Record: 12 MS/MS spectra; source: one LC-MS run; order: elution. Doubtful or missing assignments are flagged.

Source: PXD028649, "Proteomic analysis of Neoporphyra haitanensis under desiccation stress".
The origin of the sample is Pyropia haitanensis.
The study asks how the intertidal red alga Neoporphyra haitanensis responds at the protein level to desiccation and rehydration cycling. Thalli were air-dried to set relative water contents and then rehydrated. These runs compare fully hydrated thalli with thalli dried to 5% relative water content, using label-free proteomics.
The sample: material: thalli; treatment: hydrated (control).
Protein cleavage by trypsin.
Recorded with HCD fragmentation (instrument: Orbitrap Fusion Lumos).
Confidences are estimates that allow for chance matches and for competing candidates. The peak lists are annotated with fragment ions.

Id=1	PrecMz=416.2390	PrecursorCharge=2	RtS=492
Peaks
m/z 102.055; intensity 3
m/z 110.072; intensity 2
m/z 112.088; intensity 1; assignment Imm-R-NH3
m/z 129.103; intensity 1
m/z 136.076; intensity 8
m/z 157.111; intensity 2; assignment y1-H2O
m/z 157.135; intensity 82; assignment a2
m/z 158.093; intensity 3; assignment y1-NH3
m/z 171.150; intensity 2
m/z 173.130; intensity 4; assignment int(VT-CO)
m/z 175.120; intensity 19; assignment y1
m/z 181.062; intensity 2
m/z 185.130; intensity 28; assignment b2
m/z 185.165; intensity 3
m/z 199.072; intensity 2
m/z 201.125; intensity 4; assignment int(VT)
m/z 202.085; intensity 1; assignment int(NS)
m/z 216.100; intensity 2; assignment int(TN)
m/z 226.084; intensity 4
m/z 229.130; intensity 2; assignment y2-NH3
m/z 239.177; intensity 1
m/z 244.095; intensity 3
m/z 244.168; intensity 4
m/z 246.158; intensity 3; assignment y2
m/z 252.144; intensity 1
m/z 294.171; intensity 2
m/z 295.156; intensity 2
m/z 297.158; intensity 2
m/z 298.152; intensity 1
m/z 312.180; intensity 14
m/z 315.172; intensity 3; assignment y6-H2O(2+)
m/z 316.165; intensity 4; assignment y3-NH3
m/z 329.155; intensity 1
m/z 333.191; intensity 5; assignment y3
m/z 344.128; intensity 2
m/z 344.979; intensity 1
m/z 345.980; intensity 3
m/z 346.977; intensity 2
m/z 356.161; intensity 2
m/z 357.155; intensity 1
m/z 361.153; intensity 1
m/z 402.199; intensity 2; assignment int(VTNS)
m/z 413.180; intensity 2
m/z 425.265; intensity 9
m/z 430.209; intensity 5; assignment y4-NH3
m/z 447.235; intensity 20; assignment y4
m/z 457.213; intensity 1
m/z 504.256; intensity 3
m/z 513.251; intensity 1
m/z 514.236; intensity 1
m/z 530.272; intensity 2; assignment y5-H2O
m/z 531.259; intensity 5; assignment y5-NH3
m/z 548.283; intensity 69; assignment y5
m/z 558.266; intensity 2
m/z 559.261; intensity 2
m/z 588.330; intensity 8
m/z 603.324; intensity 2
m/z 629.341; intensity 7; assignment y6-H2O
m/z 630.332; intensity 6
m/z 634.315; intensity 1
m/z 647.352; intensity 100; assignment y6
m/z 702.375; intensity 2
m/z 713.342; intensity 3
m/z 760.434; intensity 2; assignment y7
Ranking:
* AIVTNSAR 99%
Theoretical neutral mass: 830.4610 Da
Backbone bonds with an ion: 7 of 7

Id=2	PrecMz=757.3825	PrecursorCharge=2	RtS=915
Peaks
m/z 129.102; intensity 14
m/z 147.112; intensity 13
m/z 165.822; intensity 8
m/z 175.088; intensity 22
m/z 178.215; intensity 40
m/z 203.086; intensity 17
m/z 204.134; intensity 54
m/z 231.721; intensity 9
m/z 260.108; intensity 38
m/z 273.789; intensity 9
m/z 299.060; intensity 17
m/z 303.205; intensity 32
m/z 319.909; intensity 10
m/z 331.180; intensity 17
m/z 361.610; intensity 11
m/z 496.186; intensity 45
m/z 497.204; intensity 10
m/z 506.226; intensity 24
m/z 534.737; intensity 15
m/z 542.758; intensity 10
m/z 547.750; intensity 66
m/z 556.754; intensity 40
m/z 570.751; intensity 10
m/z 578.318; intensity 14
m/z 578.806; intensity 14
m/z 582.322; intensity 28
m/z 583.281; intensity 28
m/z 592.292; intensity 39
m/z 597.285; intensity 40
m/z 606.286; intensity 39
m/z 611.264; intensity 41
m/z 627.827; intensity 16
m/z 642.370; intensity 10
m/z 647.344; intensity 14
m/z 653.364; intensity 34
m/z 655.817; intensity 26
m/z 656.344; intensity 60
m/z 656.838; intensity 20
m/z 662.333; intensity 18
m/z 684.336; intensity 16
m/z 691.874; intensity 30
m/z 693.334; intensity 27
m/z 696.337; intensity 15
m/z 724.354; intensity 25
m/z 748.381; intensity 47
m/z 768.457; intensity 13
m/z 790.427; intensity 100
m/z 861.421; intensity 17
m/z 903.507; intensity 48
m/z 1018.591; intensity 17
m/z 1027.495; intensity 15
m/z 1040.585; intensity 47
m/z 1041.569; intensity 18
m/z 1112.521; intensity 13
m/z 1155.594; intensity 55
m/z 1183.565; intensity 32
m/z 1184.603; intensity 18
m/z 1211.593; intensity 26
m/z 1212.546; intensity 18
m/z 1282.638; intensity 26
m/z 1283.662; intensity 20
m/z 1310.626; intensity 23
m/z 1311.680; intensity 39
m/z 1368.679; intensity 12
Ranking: unassigned

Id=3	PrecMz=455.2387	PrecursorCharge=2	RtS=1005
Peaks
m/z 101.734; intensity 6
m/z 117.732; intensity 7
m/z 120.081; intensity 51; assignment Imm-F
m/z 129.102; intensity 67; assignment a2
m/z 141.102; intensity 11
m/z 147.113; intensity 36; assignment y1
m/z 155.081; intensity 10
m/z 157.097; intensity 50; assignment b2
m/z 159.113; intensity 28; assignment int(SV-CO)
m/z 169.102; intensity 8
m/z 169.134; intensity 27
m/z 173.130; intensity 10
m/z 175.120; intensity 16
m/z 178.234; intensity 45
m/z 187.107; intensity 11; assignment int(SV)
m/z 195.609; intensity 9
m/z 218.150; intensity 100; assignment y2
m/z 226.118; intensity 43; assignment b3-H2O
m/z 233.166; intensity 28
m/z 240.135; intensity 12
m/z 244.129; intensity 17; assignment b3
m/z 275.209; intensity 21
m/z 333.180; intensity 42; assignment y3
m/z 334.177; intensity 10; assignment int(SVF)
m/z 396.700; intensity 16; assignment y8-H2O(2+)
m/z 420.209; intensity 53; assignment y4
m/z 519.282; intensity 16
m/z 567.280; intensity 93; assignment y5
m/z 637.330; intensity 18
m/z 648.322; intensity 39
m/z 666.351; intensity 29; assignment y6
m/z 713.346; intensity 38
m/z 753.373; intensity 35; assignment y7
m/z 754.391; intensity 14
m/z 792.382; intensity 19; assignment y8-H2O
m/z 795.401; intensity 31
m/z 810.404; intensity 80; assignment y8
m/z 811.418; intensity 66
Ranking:
* VGSVFSN(deam)AK 98%
Theoretical neutral mass: 908.4603 Da
Backbone bonds with an ion: 8 of 8

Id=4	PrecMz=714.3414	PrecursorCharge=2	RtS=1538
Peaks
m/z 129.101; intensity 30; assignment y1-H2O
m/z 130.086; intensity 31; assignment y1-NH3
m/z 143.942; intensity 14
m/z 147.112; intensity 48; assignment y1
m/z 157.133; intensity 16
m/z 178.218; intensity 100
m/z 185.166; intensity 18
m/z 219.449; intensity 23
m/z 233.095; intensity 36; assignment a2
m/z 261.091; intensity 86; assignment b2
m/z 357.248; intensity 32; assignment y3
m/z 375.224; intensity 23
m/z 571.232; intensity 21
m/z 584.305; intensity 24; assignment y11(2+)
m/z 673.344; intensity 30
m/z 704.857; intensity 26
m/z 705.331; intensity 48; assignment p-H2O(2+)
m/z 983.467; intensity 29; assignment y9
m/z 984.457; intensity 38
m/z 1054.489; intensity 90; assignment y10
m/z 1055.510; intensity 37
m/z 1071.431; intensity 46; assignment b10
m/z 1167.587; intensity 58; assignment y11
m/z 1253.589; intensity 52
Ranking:
* MEIATDEASTPIK plus a sodium ion in place of a proton (+21.982 Da), site not determined 40%

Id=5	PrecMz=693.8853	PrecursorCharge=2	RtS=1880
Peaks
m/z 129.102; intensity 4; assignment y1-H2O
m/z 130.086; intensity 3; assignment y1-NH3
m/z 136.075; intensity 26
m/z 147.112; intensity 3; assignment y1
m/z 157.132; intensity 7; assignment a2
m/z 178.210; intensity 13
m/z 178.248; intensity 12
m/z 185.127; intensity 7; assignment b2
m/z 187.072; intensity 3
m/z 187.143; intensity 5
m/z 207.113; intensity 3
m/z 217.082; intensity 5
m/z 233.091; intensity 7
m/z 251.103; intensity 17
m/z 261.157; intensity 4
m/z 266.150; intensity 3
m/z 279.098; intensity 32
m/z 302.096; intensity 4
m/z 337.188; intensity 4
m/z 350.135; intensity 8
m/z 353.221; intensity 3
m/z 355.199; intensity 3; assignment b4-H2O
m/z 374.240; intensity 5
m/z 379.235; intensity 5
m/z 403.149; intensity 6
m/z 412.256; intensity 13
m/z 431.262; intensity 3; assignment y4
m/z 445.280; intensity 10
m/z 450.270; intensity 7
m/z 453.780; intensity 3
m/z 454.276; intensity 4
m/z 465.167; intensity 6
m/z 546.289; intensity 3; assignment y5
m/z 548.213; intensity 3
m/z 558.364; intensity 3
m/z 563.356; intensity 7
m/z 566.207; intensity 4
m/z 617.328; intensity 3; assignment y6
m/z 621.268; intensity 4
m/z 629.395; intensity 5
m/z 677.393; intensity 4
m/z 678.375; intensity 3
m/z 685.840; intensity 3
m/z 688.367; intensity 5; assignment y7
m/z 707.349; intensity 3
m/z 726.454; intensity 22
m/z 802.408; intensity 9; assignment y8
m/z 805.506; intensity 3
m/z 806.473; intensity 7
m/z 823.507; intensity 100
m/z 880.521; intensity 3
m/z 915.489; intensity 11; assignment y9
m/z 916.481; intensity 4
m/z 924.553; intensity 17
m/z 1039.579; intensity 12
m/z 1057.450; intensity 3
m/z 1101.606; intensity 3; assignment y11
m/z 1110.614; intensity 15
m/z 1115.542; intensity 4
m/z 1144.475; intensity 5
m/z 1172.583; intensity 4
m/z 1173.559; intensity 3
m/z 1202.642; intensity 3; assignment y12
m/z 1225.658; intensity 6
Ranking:
* AITSVINAADVQGK 90%
Theoretical neutral mass: 1385.7514 Da
Backbone bonds with an ion: 9 of 13

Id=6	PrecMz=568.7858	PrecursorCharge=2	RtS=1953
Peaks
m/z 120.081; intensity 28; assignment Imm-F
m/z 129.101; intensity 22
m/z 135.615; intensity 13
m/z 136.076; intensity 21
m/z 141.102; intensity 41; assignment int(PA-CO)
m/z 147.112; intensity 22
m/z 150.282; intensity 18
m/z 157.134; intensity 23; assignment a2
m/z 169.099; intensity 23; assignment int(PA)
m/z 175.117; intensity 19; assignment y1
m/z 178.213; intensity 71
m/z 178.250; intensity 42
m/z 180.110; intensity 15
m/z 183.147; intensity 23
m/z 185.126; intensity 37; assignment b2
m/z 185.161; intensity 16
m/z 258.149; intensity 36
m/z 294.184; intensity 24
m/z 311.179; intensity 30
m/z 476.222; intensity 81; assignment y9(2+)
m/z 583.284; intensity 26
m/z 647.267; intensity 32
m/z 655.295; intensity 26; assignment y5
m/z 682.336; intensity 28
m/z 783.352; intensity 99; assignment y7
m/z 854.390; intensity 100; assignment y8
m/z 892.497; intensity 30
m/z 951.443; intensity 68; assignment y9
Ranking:
* ALPAGADFSMR via the M+1 peak 99%
Theoretical neutral mass: 1134.5492 Da
Backbone bonds with an ion: 5 of 10

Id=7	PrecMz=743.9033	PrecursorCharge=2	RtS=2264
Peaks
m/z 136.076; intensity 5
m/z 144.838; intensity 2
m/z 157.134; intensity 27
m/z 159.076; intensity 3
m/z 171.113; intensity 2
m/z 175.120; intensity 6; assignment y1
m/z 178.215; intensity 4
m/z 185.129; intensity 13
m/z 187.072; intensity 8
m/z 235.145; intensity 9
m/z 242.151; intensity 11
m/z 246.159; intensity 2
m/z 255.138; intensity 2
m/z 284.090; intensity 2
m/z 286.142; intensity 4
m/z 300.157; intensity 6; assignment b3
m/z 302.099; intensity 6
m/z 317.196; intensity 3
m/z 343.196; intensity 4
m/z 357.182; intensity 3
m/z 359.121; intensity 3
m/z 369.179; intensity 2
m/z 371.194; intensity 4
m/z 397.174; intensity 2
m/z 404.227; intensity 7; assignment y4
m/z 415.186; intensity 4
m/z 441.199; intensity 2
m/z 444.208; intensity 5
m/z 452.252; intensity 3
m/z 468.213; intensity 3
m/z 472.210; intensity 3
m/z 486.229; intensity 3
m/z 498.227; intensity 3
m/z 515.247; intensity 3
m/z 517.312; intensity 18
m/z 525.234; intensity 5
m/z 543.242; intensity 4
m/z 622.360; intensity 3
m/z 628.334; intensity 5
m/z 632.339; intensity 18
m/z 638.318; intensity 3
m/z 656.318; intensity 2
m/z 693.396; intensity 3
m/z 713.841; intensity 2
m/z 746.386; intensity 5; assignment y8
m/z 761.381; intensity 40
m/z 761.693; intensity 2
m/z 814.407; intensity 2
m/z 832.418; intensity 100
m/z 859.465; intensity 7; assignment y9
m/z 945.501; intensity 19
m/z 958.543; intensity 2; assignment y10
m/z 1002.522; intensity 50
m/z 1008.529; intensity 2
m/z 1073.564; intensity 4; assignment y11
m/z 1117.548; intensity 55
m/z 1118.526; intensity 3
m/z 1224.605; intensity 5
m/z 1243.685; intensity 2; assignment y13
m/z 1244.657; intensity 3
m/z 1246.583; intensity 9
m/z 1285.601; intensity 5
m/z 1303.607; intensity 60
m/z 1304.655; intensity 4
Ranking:
* IEGLDVISTGPAGTR via the M+1 peak 80%

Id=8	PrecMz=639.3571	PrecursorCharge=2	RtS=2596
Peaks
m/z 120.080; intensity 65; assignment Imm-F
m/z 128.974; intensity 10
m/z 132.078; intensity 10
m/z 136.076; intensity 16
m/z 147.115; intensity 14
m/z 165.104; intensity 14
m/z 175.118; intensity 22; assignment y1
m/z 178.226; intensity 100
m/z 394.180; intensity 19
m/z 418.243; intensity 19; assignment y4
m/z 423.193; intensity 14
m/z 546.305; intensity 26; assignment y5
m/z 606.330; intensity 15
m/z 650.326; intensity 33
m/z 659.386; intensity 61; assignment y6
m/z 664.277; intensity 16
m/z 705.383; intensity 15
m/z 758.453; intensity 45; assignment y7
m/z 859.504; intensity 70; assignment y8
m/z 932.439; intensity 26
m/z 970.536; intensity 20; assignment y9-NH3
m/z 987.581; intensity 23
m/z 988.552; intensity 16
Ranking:
* AAFQTVLQSVGR via the M+1 peak 99%
Theoretical neutral mass: 1275.6935 Da
Backbone bonds with an ion: 6 of 11

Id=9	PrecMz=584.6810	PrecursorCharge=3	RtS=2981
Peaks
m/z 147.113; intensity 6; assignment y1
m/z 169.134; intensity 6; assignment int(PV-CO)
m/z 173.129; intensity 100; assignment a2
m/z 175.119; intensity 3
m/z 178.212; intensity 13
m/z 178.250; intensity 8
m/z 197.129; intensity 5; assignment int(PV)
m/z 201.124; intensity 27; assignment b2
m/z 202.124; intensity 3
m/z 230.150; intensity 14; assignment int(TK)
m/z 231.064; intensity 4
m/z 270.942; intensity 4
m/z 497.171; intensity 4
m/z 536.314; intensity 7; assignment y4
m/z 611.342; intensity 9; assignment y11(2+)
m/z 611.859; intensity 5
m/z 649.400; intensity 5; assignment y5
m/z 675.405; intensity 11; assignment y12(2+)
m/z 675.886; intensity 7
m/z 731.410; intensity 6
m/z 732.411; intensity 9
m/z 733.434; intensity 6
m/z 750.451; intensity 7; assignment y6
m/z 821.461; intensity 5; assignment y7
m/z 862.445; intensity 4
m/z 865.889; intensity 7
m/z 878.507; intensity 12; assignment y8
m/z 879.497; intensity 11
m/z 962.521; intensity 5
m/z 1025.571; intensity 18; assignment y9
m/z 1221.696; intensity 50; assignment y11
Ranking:
* TVVTKPVFGATLEFIK via the M+2 peak 99%
Theoretical neutral mass: 1749.0077 Da
Backbone bonds with an ion: 10 of 15

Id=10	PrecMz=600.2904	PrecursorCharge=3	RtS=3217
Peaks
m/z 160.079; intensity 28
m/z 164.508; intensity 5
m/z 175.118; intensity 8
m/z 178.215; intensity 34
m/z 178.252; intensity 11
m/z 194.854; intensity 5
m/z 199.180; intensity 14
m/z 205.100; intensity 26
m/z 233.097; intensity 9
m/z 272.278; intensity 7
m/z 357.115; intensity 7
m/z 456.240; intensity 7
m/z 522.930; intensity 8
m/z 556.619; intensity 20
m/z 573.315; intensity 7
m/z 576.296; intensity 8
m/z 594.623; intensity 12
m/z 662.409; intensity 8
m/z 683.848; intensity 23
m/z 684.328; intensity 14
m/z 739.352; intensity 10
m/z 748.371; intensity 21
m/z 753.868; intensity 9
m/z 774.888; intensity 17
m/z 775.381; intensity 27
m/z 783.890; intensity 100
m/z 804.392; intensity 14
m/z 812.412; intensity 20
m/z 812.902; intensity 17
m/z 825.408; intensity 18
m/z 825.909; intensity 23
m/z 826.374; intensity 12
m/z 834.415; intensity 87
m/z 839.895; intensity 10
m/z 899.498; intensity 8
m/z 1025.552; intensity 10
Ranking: no confident match

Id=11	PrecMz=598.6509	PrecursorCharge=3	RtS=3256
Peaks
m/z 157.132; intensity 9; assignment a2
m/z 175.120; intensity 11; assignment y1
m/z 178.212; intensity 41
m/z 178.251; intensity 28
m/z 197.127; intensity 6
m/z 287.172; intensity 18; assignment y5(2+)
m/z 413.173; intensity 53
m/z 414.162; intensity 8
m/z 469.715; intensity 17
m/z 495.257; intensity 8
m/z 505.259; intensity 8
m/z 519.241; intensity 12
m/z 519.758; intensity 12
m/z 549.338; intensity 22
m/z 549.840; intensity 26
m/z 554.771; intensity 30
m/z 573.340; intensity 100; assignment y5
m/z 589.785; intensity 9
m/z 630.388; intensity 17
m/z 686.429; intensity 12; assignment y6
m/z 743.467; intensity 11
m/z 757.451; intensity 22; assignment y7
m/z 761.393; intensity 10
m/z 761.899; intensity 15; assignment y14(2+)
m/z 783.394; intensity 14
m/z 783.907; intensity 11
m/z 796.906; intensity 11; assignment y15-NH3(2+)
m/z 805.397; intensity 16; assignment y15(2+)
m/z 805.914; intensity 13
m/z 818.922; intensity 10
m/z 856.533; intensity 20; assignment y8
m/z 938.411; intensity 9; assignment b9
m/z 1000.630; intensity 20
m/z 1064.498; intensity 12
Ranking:
* LASGELTDIVAIPTSIR with a calcium ion in place of two protons (+37.947 Da) (unlocalised) 40%

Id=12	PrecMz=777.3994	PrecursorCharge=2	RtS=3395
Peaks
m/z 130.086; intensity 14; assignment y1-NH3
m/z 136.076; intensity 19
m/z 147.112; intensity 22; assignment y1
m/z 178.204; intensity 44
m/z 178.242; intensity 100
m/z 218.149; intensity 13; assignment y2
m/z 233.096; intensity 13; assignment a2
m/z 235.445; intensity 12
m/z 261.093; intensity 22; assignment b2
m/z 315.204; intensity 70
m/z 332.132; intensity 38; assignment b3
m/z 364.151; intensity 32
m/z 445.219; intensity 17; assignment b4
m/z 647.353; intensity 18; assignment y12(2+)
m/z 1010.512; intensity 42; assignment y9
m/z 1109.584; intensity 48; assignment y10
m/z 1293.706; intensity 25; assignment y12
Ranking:
* MEAIVDDVLQTVAK plus a sodium ion in place of a proton (+21.982 Da), site not determined 40%